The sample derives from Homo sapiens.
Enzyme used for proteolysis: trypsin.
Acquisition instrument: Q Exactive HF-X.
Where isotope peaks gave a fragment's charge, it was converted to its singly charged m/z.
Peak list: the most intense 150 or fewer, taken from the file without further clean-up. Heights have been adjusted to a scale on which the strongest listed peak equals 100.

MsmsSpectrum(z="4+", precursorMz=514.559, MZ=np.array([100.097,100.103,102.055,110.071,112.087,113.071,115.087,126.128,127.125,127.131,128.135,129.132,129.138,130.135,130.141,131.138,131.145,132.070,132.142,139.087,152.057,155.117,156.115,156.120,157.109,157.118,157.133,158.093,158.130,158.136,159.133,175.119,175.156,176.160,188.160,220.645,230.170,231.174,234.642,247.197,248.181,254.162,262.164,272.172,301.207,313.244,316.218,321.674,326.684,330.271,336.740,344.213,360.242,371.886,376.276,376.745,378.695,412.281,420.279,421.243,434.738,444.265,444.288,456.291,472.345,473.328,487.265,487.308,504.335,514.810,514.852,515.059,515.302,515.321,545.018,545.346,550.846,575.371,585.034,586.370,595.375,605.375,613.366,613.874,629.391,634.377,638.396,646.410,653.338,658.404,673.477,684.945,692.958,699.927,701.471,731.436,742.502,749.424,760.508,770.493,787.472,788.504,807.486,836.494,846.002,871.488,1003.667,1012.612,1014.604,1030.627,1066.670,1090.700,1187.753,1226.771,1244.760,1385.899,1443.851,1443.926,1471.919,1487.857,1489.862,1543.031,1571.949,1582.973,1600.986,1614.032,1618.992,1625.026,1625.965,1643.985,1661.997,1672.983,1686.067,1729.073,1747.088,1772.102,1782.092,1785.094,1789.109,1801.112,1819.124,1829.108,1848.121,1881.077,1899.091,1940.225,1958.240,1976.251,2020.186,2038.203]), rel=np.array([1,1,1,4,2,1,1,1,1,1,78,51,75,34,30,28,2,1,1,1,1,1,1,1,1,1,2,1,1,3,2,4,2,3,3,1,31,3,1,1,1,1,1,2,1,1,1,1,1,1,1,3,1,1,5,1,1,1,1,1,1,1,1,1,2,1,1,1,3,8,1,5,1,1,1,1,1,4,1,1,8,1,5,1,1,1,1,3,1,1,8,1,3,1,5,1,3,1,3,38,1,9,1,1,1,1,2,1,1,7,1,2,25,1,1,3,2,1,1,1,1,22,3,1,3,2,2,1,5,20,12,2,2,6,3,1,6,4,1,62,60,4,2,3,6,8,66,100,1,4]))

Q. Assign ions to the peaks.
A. y1 +K[TMT6plex] (376.276) | y2 +Q (504.335) | y3 +A (575.371) | y4 +A (646.410) | y5 +K[TMT6plex] (1003.667) | y6 +S (1090.700) | y7 +P (1187.753) | b1 +[TMT6plex]-N (344.213) | b2 +K[TMT6plex] (701.471) | b3^2 +S[Phospho] (434.738) | y2-NH3 (487.308) | y9-H3PO4 (1614.032) | b3-H3PO4 (770.493) | a1 (316.218) | a2 (673.477) | intact tag (230.170) | reporter (126.128) | reporter (127.125) | reporter (127.131) | reporter (128.135) | reporter (129.132) | reporter (129.138) | reporter (130.135) | reporter (130.141) | reporter (131.138) | reporter (131.145) | reporter M+1 (132.142) | intact tag M+1 (231.174)

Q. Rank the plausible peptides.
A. [TMT6plex]-NK[TMT6plex]S[Phospho]PSK[TMT6plex]AAQK[TMT6plex] (high, 98%)

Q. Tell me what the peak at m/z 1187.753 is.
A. It is y7 at m/z 1187.753: the last 7 residues (PSKAAQK), charge 1+.

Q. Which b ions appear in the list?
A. b1, b2 and b3.